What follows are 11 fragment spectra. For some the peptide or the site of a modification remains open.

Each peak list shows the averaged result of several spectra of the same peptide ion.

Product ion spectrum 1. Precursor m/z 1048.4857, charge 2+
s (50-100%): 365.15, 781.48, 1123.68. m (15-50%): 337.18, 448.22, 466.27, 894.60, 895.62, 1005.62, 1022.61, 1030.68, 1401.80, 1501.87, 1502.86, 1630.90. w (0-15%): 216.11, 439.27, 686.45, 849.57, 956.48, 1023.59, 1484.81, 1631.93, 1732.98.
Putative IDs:
1. C(cam)GFTETNYTQLTELYQK, 90%
Mods: carbamidomethylation on C1
Peak annotations:
y6 781.48
y7 894.60
y8 1022.61
y9 1123.68
y12 1501.87
y13 1630.90
b3 365.15
b4 466.27
y8-NH3 1005.62
y12-NH3 1484.81
b4-H2O 448.22
b8-NH3 956.48
a3 337.18
y7 13C 895.62
y8 13C 1023.59
y12 13C 1502.86
y13 13C 1631.93

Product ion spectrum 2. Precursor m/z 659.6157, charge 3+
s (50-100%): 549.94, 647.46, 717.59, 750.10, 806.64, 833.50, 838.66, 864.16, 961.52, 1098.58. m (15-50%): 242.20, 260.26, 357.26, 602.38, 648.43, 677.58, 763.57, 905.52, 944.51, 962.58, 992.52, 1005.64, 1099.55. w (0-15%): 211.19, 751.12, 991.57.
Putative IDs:
1. DADIEM(ox)GMHQADASDNLK, 75%
2. DADIEMGM(ox)HQADASDNLK, 10%
Same sequence; the site is what is uncertain.
Peak annotations (best match):
y2 260.26
y6 647.46
y8 833.50
y9 961.52
y10 1098.58
y10^2 549.94
y13^2 717.59
y15^2 838.66
y2-H2O 242.20
y3-NH3 357.26
y6 13C 648.43
y9 13C 962.58
y10 13C 1099.55

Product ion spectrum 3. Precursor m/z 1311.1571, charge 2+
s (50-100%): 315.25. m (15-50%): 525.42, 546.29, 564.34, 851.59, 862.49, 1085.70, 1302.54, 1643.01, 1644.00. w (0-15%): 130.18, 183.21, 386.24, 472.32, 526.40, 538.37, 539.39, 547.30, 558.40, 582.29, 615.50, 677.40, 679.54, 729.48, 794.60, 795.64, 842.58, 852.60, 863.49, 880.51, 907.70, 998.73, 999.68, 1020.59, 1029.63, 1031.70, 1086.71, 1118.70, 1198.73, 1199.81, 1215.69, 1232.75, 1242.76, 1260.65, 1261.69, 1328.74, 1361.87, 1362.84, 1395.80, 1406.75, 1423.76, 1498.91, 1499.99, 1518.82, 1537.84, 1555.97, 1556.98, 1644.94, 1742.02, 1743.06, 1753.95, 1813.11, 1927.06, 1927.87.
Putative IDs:
1. EMYSALNAVSGHYISFGPTAPIPAK, 99%
Mods: none
Peak annotations:
y3 315.25
y5 525.42
y8 794.60
y9 851.59
y10 998.73
y11 1085.70
y12 1198.73
y13 1361.87
y14 1498.91
y15 1555.97
y16 1643.01
y17 1742.02
y18 1813.11
y19 1927.06
y20^2 1020.59
b5 582.29
b8 880.51
b12 1260.65
b13 1423.76
y1-NH3 130.18
y7-H2O 679.54
y15-H2O 1537.84
b5-H2O 564.34
b6-H2O 677.40
b8-H2O 862.49
b12-H2O 1242.76
b13-NH3 1406.75
b14-H2O 1518.82
b16-NH3 1753.95
a12 1232.75
a13 1395.80
p-H2O^2 1302.54
y5 13C 526.40
y8 13C 795.64
y10 13C 999.68
y11 13C 1086.71
y12 13C 1199.81
b12 13C 1261.69
y13 13C 1362.84
y14 13C 1499.99
y15 13C 1556.98
y16 13C 1644.00
y17 13C 1743.06
y19 13C 1927.87

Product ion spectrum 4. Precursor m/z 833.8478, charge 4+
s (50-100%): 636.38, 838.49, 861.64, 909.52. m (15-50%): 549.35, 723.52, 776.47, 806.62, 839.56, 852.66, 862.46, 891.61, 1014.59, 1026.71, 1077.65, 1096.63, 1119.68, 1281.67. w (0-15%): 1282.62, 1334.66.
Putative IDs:
1. ELSHEDEAGGSHSQEQSNEGEGEATTSSWEK, 60%
Peak annotations:
y4 549.35
y5 636.38
y7 838.49
y8 909.52
y12 1281.67
y15^2 806.62
b16^2 861.64
b19^2 1026.71
b21^2 1119.68
y10-H2O 1077.65
b16-H2O^2 852.66
y7 13C 839.56
y12 13C 1282.62

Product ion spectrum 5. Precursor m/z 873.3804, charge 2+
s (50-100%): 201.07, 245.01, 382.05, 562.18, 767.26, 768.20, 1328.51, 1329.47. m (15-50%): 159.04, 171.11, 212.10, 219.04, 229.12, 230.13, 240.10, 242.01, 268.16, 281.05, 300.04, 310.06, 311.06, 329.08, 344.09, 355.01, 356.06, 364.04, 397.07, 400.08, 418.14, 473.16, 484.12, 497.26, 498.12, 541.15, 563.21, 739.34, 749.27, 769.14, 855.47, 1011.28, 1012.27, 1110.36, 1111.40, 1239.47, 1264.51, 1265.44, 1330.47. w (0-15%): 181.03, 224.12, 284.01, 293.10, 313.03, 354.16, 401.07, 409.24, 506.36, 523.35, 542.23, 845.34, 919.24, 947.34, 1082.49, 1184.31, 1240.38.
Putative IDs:
1. ASTSAPPDSSGPEPM(ox)VEA, 90%
Mods: oxidation on M15
Peak annotations:
y2 219.04
y5 562.18
y8 845.34
y13 1328.51
b2 159.04
b5 418.14
b13 1184.31
b3-H2O 242.01
b4-H2O 329.08
b5-H2O 400.08
b6-H2O 497.26
b5-H2O 13C 401.07
y5 13C 563.21
y13 13C 1329.47

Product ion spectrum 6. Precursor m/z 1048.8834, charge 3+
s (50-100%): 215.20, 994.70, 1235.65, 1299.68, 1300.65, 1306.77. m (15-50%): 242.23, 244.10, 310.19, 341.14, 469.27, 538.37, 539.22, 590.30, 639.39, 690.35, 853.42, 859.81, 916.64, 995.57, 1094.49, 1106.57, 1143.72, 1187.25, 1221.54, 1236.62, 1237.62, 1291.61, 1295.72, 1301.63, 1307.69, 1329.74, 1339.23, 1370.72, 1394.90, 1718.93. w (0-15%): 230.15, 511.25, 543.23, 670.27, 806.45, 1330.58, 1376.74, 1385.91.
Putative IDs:
1. EIILSTNSGQ(deam)IGVLPNHAPINTAVDM(ox)GPLR, 85%
Mods: deamidation on Q10 and oxidation on M26 | Species: Zea mays
Peak annotations:
y12 1299.68
y13 1370.72
y16 1718.93
y16^2 859.81
y17^2 916.64
y19^2 994.70
y27^2 1394.90
b4 469.27
b24^2 1221.54
y21-H2O^2 1106.57
y24-H2O^2 1235.65
y26-H2O^2 1329.74
b5-H2O 538.37
b6-H2O 639.39
a2 215.20
y12 13C 1300.65

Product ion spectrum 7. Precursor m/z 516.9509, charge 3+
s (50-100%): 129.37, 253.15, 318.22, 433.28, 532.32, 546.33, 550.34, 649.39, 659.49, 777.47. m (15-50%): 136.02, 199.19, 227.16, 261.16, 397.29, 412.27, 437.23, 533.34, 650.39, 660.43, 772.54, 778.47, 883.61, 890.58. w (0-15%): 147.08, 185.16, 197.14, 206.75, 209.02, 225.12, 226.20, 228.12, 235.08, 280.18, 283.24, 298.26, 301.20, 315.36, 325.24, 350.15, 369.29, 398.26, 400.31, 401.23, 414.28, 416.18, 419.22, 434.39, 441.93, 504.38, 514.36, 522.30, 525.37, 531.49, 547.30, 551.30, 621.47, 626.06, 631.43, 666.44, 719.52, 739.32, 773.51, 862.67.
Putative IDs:
1. DHPSIVQILIDGNK, 99%
Mods: none
Peak annotations:
y1 147.08
y2 261.16
y3 318.22
y4 433.28
y5 546.33
y6 659.49
y7 772.54
b2 253.15
b3 350.15
b4 437.23
b5 550.34
b6 649.39
b6^2 325.24
b7 777.47
b8 890.58
y3-NH3 301.20
y8-H2O^2 441.93
b2-H2O 235.08
b4-H2O 419.22
b5-H2O 532.32
b6-H2O 631.43
a2 225.12
a5 522.30
y4 13C 434.39
b5-H2O 13C 533.34
y5 13C 547.30
b5 13C 551.30
b6 13C 650.39
y6 13C 660.43
y7 13C 773.51
b7 13C 778.47

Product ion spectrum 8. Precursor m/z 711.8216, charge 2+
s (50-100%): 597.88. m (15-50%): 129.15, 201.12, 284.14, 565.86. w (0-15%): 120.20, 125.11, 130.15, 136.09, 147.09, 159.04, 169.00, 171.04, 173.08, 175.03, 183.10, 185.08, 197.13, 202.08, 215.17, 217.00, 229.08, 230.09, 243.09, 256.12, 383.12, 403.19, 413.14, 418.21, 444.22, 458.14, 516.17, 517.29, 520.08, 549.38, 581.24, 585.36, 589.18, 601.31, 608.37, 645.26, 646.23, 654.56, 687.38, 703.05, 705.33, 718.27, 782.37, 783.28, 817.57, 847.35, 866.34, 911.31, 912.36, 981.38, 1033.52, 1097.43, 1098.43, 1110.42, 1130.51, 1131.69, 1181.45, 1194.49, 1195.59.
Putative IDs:
1. DIPWEHYM(ox)STK, 99%
Mods: oxidation on M8
Peak annotations:
y1 147.09
y5 645.26
y6 782.37
y7 911.31
y8 1097.43
y8^2 549.38
y9 1194.49
y9^2 597.88
b2 229.08
y1-H2O 129.15
a2 201.12
Y immonium 136.09
W immonium 159.04
y6 13C 783.28
y8 13C 1098.43
y9 13C 1195.59

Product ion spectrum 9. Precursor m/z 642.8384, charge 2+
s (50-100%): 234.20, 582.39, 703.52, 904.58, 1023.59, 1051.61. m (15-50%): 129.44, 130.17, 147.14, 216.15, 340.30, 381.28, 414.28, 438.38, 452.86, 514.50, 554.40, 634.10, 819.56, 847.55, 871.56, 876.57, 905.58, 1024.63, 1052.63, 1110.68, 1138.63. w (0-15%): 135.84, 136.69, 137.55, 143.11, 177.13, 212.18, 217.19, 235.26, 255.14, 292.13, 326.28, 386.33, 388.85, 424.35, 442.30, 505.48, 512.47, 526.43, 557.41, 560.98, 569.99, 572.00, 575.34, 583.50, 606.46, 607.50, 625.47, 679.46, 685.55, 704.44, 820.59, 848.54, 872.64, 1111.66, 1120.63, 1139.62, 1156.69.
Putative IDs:
1. AAN(deam)RPAPPAGFSK, 99%
Mods: deamidation on N3 | Species: Zea mays
Peak annotations:
y1 147.14
y2 234.20
y3 381.28
y4 438.38
y6 606.46
y7 703.52
y9 871.56
y10^2 514.50
y11^2 572.00
b2 143.11
b4 414.28
b6 582.39
b7 679.46
b7^2 340.30
b8^2 388.85
b9 847.55
b9^2 424.35
b10 904.58
b10^2 452.86
b11 1051.61
b11^2 526.43
b12 1138.63
b12^2 569.99
y1-NH3 130.17
y2-H2O 216.15
y10-H2O^2 505.48
b12-H2O 1120.63
a4 386.33
a6 554.40
a9 819.56
a10 876.57
a12 1110.68
p-H2O^2 634.10
b6 13C 583.50
y7 13C 704.44
b9 13C 848.54
y9 13C 872.64
b10 13C 905.58
b11 13C 1052.63
b12 13C 1139.62

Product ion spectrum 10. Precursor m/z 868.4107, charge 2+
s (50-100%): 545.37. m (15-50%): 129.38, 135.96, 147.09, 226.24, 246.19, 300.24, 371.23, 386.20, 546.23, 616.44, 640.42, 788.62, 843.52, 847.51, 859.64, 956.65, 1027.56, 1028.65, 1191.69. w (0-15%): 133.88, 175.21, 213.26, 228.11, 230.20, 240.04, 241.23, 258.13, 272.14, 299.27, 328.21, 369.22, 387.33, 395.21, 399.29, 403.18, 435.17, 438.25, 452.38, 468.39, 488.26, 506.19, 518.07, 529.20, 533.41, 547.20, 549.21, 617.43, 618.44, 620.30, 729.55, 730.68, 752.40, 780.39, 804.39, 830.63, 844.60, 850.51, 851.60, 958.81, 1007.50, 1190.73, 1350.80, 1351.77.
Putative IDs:
1. C(cam)PQC(cam)YAINLAPSDVK, 99%
Mods: carbamidomethylation on C1 and carbamidomethylation on C4
Peak annotations:
y1 147.09
y2 246.19
y5 545.37
y6 616.44
y7 729.55
y8 843.52
y9 956.65
y10 1027.56
y11 1190.73
y12 1350.80
y14^2 788.62
b2 258.13
b3 386.20
b6 780.39
b8 1007.50
b10 1191.69
b2-H2O 240.04
b3-NH3 369.22
b4-NH3 529.20
a2 230.20
a6 752.40
p-H2O^2 859.64
Y immonium 135.96
b3 13C 387.33
y6 13C 617.43
y8 13C 844.60
y10 13C 1028.65
y12 13C 1351.77

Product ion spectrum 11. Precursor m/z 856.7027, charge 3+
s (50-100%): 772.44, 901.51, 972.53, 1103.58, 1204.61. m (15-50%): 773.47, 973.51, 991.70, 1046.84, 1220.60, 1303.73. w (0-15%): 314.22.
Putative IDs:
1. ESNQQTM(ox)SDLDVTMAEANTSHSR, 85%
Mods: oxidation on M7
Peak annotations:
y7 772.44
y8 901.51
y9 972.53
y10 1103.58
y11 1204.61
y12 1303.73
b3-NH3 314.22
y18^2 or b18^2 991.70
y19-H2O^2 or y19-NH3^2 1046.84
y7 13C 773.47
y9 13C 973.51

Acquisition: Organism(s): Zea mays. Fragmented by HCD. Fragment masses are of low resolution, good to about 0.5 m/z.